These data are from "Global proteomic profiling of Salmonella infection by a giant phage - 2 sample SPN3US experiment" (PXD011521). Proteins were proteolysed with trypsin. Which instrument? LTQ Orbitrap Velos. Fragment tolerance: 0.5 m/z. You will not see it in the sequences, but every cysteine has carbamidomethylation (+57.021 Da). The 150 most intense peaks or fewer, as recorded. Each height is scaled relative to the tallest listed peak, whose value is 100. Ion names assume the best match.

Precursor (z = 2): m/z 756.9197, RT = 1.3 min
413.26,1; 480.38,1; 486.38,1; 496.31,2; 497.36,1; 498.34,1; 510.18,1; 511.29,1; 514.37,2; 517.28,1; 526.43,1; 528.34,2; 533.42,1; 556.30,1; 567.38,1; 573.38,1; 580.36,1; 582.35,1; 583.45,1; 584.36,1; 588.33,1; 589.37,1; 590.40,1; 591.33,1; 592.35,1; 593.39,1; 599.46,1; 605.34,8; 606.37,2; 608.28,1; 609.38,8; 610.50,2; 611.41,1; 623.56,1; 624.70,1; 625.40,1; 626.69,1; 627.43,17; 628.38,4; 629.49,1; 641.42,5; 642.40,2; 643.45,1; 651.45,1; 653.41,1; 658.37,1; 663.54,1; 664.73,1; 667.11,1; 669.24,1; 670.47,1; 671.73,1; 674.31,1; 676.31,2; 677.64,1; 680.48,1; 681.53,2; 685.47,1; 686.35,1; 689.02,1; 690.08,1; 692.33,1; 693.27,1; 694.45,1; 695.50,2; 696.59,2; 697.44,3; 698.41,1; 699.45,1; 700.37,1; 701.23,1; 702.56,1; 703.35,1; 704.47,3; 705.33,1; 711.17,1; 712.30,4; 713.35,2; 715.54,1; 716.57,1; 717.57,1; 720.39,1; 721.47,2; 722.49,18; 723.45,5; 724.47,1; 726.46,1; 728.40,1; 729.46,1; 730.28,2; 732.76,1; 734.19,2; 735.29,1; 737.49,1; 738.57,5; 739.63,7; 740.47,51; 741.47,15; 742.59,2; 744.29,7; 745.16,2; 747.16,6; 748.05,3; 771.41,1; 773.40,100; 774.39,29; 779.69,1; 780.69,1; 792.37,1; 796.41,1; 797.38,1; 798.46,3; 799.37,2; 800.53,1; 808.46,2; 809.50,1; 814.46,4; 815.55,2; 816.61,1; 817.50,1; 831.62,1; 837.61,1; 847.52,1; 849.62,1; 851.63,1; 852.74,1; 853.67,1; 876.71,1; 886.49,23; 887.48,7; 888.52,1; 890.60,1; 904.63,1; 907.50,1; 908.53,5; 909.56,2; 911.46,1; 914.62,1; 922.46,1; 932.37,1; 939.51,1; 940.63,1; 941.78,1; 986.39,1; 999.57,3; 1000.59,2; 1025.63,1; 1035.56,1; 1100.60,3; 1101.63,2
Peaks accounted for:
773.40: y7
740.47: b7
774.39: y7 iso1
886.49: y8
722.49: b7-H2O
627.43: b6
741.47: b7 iso1
605.34: y5
609.38: b6-H2O
887.48: y8 iso1
908.53: b9
628.38: b6 iso1
1100.60: y10
999.57: y9
496.31: b5-H2O
606.37: y5 iso1
909.56: b9 iso1
610.50: b6-H2O iso1
1101.63: y10 iso1
1000.59: y9 iso1
497.36: b5-H2O iso1
Putative peptide: VALETLLPAPEFGR
ID confidence: high
PTMs: none; Molecular formula: C70H113N17O20; Cleavages seen: 5 of 13; Observed mass: 1511.825 Da